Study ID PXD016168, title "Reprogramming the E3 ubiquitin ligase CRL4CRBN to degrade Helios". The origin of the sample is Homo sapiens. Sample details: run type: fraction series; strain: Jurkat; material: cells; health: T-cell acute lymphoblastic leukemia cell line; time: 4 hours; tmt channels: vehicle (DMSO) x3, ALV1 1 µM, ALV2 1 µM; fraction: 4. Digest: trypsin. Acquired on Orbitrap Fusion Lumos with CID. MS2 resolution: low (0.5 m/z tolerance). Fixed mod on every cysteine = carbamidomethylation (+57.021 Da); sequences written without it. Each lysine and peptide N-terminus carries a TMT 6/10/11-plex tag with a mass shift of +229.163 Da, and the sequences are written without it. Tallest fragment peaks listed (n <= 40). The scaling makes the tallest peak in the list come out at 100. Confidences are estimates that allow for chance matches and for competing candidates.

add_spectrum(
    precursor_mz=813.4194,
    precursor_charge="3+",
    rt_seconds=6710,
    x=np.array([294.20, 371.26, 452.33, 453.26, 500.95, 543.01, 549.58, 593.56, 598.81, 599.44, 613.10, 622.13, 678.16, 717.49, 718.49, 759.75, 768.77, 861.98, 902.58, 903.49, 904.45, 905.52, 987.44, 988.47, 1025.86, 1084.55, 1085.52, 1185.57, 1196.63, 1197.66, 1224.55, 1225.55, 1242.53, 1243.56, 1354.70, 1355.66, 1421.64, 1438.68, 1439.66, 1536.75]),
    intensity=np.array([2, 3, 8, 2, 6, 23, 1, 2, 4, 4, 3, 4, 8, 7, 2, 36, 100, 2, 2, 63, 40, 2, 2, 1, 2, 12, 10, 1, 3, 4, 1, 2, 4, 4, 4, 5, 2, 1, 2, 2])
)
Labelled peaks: 294.20: y5²⁺, 371.26: y3, 452.33: b6²⁺, 500.95: b7²⁺, 543.01: y10²⁺, 598.81: b9²⁺, 622.13: y12²⁺, 678.16: b11²⁺, 759.75: y15-H2O²⁺ or y15-NH3²⁺, 768.77: y15²⁺, 903.49: b6, 904.45: b6+i, 987.44: y9, 988.47: y9+i, 1084.55: y10, 1085.52: y10+i, 1185.57: y11, 1196.63: b9, 1242.53: y12, 1354.70: b11, 1421.64: y14-NH3, 1438.68: y14
Proposed sequence: ISSEAWPPVGTPPSSESEPVR
Confidence: fairly high
Modifications: only the fixed ones | Calculated monoisotopic mass: 2437.2328 Da | Bond coverage: 8 of 20 | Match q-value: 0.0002 | Taxon: Homo sapiens | Precursor neutral mass: 2437.236 Da | Stretches of unproven order: I1-W6, P8-V9, P13-E16, S17-E18, P19-R21